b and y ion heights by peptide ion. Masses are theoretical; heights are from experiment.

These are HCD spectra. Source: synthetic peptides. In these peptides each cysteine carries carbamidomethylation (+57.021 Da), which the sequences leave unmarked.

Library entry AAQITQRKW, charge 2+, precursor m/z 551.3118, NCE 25
143.081 / 19% <b2> | 205.097 / 9% <y1> | 271.140 / 72% <b3> | 333.192 / 8% <y2> |
384.224 / 17% <b4> | 416.245 / 5% <y6++> | 449.267 / 21% <b8++> | 480.275 / 85% <y7++> |
485.272 / 8% <b5> | 489.293 / 8% <y3> | 515.793 / 40% <y8++> | 617.352 / 25% <y4> |
718.399 / 100% <y5> | 769.432 / 10% <b7> | 831.484 / 72% <y6> | 897.526 / 16% <b8> |
959.542 / 18% <y7>

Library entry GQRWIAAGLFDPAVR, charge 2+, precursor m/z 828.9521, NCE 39
175.119 / 19% <y1> | 186.087 / 5% <b2> | 274.187 / 2% <y2> | 342.188 / 8% <b3> |
345.224 / 1% <y3> | 442.277 / 100% <y4> | 528.268 / 2% <b4> | 557.304 / 1% <y5> |
641.352 / 1% <b5> | 704.373 / 1% <y6> | 712.389 / 2% <b6> | 736.412 / 1% <y13++> |
783.426 / 1% <b7> | 840.448 / 2% <b8> | 874.478 / 2% <y8> | 945.515 / 2% <y9> |
953.532 / 2% <b9> | 1016.552 / 5% <y10> | 1100.600 / 2% <b10> | 1129.636 / 2% <y11> |
1215.627 / 33% <b11> | 1315.716 / 2% <y12> | 1383.717 / 1% <b13>

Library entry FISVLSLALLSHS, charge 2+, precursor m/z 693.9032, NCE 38
106.050 / 16% <y1> | 261.160 / 100% <b2> | 330.141 / 53% <y3> | 348.192 / 53% <b3> |
443.225 / 34% <y4> | 556.309 / 25% <y5> | 627.346 / 17% <y6> | 740.430 / 14% <y7> |
827.462 / 27% <y8> | 940.546 / 19% <y9> | 1126.647 / 10% <y11>

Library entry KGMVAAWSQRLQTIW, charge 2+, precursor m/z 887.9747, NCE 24
186.124 / 1% <b2> | 205.097 / 6% <y1> | 317.164 / 3% <b3> | 318.181 / 4% <y2> |
416.233 / 9% <b4> | 419.229 / 1% <y3> | 487.270 / 9% <b5> | 547.287 / 2% <y4> |
558.307 / 11% <b6> | 678.864 / 18% <b12++> | 729.388 / 31% <b13++> | 729.896 / 13% <y12++> |
744.386 / 8% <b7> | 785.930 / 100% <b14++> | 795.417 / 2% <y13++> | 816.473 / 3% <y6> |
823.927 / 1% <y14++> | 831.418 / 3% <b8> | 944.531 / 4% <y7> | 959.477 / 1% <b9> |
1031.563 / 10% <y8> | 1115.578 / 2% <b10> | 1217.643 / 9% <y9> | 1228.662 / 3% <b11> |
1288.680 / 7% <y10> | 1356.720 / 2% <b12> | 1359.717 / 5% <y11> | 1458.785 / 1% <y12>

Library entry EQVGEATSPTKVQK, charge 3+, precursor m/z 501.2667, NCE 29
147.113 / 10% <y1> | 258.108 / 16% <b2> | 275.171 / 4% <y2> | 350.721 / 9% <y6++> |
357.177 / 4% <b3> | 394.237 / 9% <y7++> | 444.761 / 7% <y8++> | 480.280 / 35% <y9++> |
544.801 / 10% <y10++> | 573.312 / 100% <y11++> | 622.846 / 58% <y12++> | 700.435 / 16% <y6> |
787.467 / 8% <y7> | 888.515 / 4% <y8> | 959.552 / 3% <y9>

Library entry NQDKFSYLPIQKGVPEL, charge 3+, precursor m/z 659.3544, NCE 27
132.102 / 44% <y1> | 243.109 / 14% <b2> | 261.145 / 7% <y2> | 358.197 / 100% <y3> |
442.201 / 7% <b7++> | 490.792 / 80% <y9++> | 498.743 / 6% <b8++> | 547.334 / 5% <y10++> |
633.299 / 9% <b5> | 642.382 / 10% <y6> | 720.331 / 14% <b6> | 760.399 / 14% <b13++> |
770.441 / 22% <y7> | 809.933 / 31% <b14++> | 883.394 / 56% <b7> | 922.981 / 16% <b16++> |
980.578 / 71% <y9> | 996.479 / 43% <b8>

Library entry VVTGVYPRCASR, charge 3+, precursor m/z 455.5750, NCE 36
175.119 / 34% <y1> | 199.144 / 12% <b2> | 262.151 / 2% <y2> | 373.690 / 10% <y6++> |
455.222 / 12% <y7++> | 493.219 / 7% <y4> | 504.756 / 3% <y8++> | 533.267 / 27% <y9++> |
583.790 / 100% <y10++> | 633.325 / 17% <y11++> | 746.373 / 6% <y6>

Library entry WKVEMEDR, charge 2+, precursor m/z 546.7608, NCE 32
175.119 / 12% <y1> | 290.146 / 8% <y2> | 315.182 / 10% <b2> | 414.250 / 9% <b3> |
419.188 / 3% <y3> | 453.721 / 19% <y7++> | 543.293 / 1% <b4> | 550.229 / 13% <y4> |
674.333 / 1% <b5> | 679.272 / 33% <y5> | 778.340 / 100% <y6> | 803.376 / 1% <b6> |
906.435 / 11% <y7>

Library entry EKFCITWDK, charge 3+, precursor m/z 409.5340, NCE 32
147.113 / 44% <y1> | 258.145 / 5% <b2> | 262.140 / 100% <y2> | 275.137 / 4% <y4++> |
448.219 / 50% <y3> | 549.267 / 73% <y4> | 549.276 / 73% <y8++> | 565.244 / 11% <b4> |
662.351 / 6% <y5> | 678.328 / 1% <b5> | 822.381 / 2% <y6> | 969.450 / 1% <y7>

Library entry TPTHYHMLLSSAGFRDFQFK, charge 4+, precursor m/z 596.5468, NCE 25
147.113 / 24% <y1> | 199.108 / 12% <b2> | 219.111 / 6% <b4++> | 294.181 / 12% <y2> |
369.172 / 21% <b6++> | 434.692 / 25% <b7++> | 491.234 / 39% <b8++> | 522.767 / 5% <y8++> |
547.776 / 22% <b9++> | 549.617 / 7% <y14+++> | 591.292 / 25% <b10++> | 595.303 / 13% <y15+++> |
601.801 / 12% <y10++> | 645.317 / 59% <y11++> | 649.658 / 11% <y16+++> | 695.344 / 16% <y17+++> |
697.335 / 6% <b18+++> | 701.859 / 100% <y12++> | 729.026 / 38% <y18+++> | 737.337 / 13% <b6> |
746.358 / 7% <b19+++> | 758.401 / 60% <y13++> | 761.377 / 22% <y19+++> | 823.922 / 16% <y14++>